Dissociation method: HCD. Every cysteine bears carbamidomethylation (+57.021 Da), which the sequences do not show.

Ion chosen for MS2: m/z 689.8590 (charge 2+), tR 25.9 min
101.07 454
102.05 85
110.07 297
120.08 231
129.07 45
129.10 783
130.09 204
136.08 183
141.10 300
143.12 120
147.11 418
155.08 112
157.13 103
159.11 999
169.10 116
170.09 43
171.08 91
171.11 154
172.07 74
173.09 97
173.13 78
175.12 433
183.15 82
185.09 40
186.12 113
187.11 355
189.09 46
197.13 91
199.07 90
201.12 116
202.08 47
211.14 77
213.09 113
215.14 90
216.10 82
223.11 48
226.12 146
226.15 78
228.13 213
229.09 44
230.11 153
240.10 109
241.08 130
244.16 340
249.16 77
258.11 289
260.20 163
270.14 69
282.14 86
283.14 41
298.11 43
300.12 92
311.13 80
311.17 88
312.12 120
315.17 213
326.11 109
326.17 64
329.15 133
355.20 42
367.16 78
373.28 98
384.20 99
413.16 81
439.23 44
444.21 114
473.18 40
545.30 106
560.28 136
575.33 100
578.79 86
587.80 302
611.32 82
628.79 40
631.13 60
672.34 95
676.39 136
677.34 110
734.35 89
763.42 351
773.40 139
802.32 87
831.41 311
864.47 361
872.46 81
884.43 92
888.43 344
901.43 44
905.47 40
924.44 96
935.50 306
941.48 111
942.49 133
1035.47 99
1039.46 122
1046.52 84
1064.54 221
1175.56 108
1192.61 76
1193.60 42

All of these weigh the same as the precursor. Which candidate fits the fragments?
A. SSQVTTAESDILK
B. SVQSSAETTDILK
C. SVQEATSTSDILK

Choice C (SVQEATSTSDILK).

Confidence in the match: very high, 99%
Fragment matches:
a2 159.11
y1-H2O 129.10
immonium Q 101.07
y1 147.11
y8 864.47
b2 187.11
y7 763.42
y9 935.50
y11-H2O 2+ 587.80
y10 1064.54
b3 315.17
y1-NH3 130.09
y2 260.20
y6 676.39
internal QEA 329.15
b2-H2O 169.10
b4 444.21
y11-NH3 1175.56
y5 575.33
y3 373.28
immonium E 102.05
y10-H2O 1046.52
internal QEA-H2O 311.13
y11 1192.61